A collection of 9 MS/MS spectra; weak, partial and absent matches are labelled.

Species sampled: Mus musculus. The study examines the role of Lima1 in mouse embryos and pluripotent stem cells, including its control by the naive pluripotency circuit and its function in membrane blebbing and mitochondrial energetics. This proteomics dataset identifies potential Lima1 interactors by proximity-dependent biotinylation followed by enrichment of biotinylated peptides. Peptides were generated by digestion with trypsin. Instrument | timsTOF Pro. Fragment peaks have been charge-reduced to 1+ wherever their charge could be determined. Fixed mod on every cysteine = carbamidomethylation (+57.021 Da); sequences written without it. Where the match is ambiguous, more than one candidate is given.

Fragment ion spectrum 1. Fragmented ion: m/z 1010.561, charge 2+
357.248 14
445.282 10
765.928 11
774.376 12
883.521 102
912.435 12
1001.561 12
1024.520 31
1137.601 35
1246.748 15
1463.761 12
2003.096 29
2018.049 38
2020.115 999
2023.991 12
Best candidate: TTASNWLHLIPQTLSPLK (high, 90%)
Peak identities:
357.248  y3
883.521  y8
1246.748  y11
774.376  b7
1024.520  b9
1137.601  b10
1463.761  b13
1001.561  precursor-18^2
2020.115  precursor

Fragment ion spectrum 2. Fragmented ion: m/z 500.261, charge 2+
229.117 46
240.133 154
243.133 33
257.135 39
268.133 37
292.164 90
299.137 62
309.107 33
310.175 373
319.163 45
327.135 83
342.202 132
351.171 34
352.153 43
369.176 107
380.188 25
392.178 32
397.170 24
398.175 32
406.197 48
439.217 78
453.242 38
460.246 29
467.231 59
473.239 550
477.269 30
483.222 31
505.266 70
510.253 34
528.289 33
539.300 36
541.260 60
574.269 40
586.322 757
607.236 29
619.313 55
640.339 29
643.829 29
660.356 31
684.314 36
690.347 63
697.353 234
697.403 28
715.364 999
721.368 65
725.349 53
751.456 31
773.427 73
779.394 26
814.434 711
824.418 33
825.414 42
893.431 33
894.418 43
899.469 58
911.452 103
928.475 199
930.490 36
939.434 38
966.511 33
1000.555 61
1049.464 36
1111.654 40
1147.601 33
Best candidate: ANVELYYK (very high, 99%)
Peak identities:
310.175  y2
473.239  y3
586.322  y4
715.364  y5
814.434  y6
928.475  y7
690.347  b6
292.164  y2-18
697.353  y5-18
911.452  y7-17
397.170  b4-17
510.253  b5-17
229.117  int. VE
243.133  int. EL
299.137  int. YY-28
327.135  int. YY
342.202  int. VEL
406.197  int. ELY
505.266  int. VELY

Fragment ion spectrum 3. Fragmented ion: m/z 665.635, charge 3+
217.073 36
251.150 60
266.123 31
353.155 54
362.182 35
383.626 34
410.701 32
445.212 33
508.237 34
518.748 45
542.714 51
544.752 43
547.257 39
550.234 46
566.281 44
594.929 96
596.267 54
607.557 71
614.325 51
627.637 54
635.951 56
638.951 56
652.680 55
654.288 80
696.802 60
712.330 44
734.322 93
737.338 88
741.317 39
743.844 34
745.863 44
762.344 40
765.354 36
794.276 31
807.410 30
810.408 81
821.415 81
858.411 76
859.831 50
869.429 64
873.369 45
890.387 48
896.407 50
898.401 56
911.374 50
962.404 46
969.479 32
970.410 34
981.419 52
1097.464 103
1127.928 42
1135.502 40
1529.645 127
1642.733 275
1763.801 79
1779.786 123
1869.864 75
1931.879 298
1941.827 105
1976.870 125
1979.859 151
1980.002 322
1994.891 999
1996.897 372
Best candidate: TNHIHTGHHSSMFWM[Oxidation]R (low, 50%) or TNHIHTGHHSSM[Oxidation]FWMR (very low, 20%)
Same sequence; the site is what is uncertain.
Peak identities for the leading candidate:
508.237  y3
873.369  y6
1097.464  y8
696.802  y11^2
1529.645  y12
1642.733  y13
1779.786  y14
890.387  y14^2
353.155  b3
896.407  y7-64
596.267  b11-18^2

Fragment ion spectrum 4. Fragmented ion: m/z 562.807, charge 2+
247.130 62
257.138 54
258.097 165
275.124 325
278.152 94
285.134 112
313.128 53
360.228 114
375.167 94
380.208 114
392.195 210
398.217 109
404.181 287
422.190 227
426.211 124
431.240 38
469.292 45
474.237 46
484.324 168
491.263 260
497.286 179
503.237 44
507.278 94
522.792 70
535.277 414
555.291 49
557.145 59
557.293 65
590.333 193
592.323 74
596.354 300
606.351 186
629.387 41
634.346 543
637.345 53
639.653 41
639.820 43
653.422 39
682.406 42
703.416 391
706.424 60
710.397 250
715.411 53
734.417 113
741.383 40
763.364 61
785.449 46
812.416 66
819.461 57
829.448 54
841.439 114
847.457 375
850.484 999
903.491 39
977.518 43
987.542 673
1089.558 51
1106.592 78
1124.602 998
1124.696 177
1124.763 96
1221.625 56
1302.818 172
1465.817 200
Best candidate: HHFLVVNMK (very high, 99%)
Peak identities:
278.152  y2
392.195  y3
491.263  y4
590.333  y5
703.416  y6
850.484  y7
987.542  y8
275.124  b2
422.190  b3
535.277  b4
634.346  b5
847.457  b7
375.167  y3-17
474.237  y4-17
404.181  b3-18
829.448  b7-18
247.130  a2
507.278  a4
606.351  a5
819.461  a7
1124.602  precursor
257.138  int. HF-28
285.134  int. HF
360.228  int. FLV
398.217  int. HFL
497.286  int. HFLV

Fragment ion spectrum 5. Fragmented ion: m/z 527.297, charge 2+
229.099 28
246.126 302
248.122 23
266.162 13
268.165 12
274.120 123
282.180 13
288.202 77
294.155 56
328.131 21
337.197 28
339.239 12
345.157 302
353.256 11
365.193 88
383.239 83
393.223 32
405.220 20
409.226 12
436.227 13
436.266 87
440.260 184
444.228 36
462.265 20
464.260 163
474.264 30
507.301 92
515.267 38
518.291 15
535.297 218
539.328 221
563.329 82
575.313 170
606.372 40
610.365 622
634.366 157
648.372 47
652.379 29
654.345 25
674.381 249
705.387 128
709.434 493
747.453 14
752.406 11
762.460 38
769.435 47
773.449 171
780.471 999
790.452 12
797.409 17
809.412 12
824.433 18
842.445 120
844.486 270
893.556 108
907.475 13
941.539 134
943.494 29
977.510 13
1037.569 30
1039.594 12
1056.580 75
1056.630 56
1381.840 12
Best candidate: CLAVAVGHVK (very high, 99%)
Peak identities:
383.239  y3
440.260  y4
539.328  y5
610.365  y6
709.434  y7
780.471  y8
893.556  y9
274.120  b2
345.157  b3
444.228  b4
515.267  b5
907.475  b9
246.126  a2
518.291  precursor-18^2
294.155  int. VGH
365.193  int. AVGH
393.223  int. VGHV

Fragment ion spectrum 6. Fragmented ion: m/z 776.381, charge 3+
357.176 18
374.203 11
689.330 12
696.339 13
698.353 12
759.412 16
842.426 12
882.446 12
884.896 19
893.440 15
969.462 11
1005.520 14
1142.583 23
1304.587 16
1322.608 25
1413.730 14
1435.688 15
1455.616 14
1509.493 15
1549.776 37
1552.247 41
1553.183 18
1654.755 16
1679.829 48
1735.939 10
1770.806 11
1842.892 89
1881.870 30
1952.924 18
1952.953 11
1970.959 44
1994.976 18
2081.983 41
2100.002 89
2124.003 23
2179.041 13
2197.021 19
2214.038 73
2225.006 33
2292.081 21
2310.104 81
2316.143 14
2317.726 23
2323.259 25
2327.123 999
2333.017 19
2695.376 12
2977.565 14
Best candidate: LNEQYEHASIHLW[Dioxidation]DLLEGK (high, 85%)
Peak identities:
1005.520  y8
1142.583  y9
1413.730  y12
1679.829  y14
1842.892  y15
1970.959  y16
2100.002  y17
2214.038  y18
357.176  b3
1322.608  b11
1435.688  b12
884.896  b14^2
1881.870  b15
2124.003  b17
1952.953  y16-18
2081.983  y17-18
2197.021  y18-17
1304.587  b11-18
2327.123  precursor

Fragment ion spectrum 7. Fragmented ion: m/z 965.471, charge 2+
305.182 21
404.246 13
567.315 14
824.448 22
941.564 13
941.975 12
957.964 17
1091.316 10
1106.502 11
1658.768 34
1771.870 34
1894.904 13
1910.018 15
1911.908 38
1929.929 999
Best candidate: GTIGESNYHFGVTYVGTK (high, 90%)
Peak identities:
305.182  y3
404.246  y4
567.315  y5
824.448  y8
1658.768  y15
1771.870  y16
1106.502  b10
1929.929  precursor

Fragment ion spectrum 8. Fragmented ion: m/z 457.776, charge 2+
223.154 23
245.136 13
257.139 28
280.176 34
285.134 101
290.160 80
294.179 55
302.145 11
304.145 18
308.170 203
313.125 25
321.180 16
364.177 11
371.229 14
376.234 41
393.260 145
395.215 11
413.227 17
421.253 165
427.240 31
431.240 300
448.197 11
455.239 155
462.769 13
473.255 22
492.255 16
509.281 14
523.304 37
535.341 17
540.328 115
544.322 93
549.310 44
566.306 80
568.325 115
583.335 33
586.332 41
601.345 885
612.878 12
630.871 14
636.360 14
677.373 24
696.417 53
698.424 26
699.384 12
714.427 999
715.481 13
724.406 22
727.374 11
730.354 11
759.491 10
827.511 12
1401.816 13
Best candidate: SLIGLHFK (very high, 99%)
Peak identities:
294.179  y2
431.240  y3
544.322  y4
601.345  y5
714.427  y6
827.511  y7
371.229  b4
413.227  y3-18
257.139  int. HF-28
285.134  int. HF
308.170  int. GLH
421.253  int. IGLH
455.239  int. GLHF

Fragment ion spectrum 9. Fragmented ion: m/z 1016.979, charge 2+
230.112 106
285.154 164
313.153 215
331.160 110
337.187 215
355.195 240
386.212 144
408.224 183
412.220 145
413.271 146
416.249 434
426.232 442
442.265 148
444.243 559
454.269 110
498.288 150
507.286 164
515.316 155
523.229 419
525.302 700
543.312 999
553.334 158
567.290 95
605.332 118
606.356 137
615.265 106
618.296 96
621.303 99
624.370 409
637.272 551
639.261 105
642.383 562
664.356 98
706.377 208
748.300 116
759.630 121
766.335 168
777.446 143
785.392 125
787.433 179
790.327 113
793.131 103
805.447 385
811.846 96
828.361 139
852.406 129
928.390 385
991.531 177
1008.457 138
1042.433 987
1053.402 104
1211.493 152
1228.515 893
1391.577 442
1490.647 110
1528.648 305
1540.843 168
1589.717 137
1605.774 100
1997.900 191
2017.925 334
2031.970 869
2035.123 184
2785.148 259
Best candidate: TAASIVVYWNYQNSTCR (very high, 99%)
Peak identities:
523.229  y4
637.272  y5
928.390  y7
1042.433  y8
1228.515  y9
1391.577  y10
1490.647  y11
1589.717  y12
331.160  b4
444.243  b5
543.312  b6
642.383  b7
805.447  b8
991.531  b9
748.300  y6-17
1211.493  y9-17
313.153  b4-18
426.232  b5-18
525.302  b6-18
624.370  b7-18
787.433  b8-18
416.249  a5
515.316  a6
777.446  a8
1008.457  precursor-17^2
230.112  int. AAS